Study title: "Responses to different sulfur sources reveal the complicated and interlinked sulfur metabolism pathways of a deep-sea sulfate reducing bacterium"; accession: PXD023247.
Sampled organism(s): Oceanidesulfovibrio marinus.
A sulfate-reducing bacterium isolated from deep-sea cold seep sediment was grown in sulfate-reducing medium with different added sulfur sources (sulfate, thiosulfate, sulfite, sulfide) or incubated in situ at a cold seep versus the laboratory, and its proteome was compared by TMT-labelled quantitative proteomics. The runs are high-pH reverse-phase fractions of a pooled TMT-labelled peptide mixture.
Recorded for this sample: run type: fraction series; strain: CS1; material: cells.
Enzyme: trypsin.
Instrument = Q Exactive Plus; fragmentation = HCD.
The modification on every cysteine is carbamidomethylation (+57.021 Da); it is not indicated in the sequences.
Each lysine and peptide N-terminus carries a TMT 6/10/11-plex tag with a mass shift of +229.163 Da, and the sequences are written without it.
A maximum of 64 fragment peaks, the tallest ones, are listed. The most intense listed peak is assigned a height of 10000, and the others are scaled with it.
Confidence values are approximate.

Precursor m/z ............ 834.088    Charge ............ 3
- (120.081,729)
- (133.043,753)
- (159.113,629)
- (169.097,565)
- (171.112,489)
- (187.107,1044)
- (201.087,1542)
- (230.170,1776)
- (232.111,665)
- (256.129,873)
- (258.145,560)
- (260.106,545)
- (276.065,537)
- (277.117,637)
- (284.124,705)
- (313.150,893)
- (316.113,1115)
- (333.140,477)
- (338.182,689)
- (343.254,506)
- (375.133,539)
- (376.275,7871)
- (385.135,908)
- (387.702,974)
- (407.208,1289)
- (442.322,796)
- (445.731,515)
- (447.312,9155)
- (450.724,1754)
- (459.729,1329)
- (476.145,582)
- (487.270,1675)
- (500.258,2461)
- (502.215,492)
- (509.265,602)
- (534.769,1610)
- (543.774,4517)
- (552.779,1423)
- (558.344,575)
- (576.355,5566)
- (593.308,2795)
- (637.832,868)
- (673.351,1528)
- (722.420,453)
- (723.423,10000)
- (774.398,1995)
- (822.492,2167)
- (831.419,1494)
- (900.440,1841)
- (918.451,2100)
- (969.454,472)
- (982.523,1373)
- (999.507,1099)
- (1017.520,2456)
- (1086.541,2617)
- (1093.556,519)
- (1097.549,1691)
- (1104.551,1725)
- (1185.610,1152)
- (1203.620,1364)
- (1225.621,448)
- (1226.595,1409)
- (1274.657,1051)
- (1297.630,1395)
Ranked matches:
  AADWTGSVSVAEDCVFEAK | 99%
Mods: only the fixed ones
Formula: C104[13C]8H172N24[15N]2O36S
Cleavages seen: 16 of 18
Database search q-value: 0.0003
From protein: L-lactate permease (DQK91_10485, A0A6P1ZGV4)
Protein positions: 301-319
Protein's organism: Oceanidesulfovibrio marinus
Observed mass: 2499.242 Da
Termini: one end was not made by the enzyme
Labelled peaks:
376.275	y1 +K
447.312	y2 +A
576.355	y3 +E
723.423	y4 +F
822.492	y5 +V
982.523	y6 +C
1097.549	y7 +D
1226.595	y8 +E
1297.630	y9 +A
487.270	b3 +AAD
673.351	b4 +W
774.398	b5 +T
831.419	b6 +G
918.451	b7 +S
1017.520	b8 +V
1104.551	b9 +S
1203.620	b10 +V
1274.657	b11 +A
558.344	y3-H2O
900.440	b7-H2O
999.507	b8-H2O
1086.541	b9-H2O
1185.610	b10-H2O
159.113	internal-SV-CO
169.097	internal-SV-H2O
171.112	internal-VA
187.107	internal-SV
201.087	internal-AE
232.111	internal-CV-CO
258.145	internal-SVA
260.106	internal-CV
276.065	internal-DC
277.117	internal-FE
316.113	internal-AED
375.133	internal-DCV
476.145	internal-AEDC
120.081	imm(F)
133.043	imm(C(cam))
230.170	cleaved tag